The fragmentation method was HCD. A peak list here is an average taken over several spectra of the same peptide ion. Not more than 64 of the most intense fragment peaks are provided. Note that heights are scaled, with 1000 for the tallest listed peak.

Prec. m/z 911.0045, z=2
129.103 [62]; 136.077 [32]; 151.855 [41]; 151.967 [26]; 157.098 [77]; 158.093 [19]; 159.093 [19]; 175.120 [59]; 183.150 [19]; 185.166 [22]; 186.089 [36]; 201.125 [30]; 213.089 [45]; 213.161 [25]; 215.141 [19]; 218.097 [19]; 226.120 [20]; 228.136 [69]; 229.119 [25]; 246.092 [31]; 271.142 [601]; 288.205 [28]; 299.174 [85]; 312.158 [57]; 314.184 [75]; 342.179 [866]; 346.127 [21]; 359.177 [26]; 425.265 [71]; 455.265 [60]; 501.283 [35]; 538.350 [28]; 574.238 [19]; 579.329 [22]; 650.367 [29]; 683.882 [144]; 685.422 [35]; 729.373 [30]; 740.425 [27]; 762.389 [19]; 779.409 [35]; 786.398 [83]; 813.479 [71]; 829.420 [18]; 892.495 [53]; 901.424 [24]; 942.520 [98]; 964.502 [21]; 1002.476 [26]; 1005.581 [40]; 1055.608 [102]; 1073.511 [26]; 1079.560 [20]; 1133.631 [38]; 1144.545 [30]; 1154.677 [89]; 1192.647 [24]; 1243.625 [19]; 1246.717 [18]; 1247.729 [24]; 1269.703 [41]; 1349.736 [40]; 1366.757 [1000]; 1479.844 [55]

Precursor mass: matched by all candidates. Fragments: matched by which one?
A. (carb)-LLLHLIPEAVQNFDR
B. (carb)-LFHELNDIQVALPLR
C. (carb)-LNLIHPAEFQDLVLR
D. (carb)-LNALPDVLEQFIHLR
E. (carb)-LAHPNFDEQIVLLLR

(carb)-LNALPDVLEQFIHLR, labeled D. Count the b and y ions that match: 2 for A, 3 for B, 4 for C, 18 for D and 4 for E.

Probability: 99%
Fragment assignments:
a1: 129.103
b1: 157.098
y1-NH3: 158.093
y1: 175.120
int. VL-CO: 185.166
int. NA: 186.089
int. PD: 213.089
int. VL: 213.161
b2: 271.142
y2: 288.205
int. NAL: 299.174
int. PDV: 312.158
a3: 314.184
b3: 342.179
y3: 425.265
b4: 455.265
y4: 538.350
y11++: 683.882
y5: 685.422
y12++: 740.425
y6: 813.479
y7: 942.520
y8: 1055.608
y9: 1154.677
y10: 1269.703
y11-NH3: 1349.736
y11: 1366.757
y12: 1479.844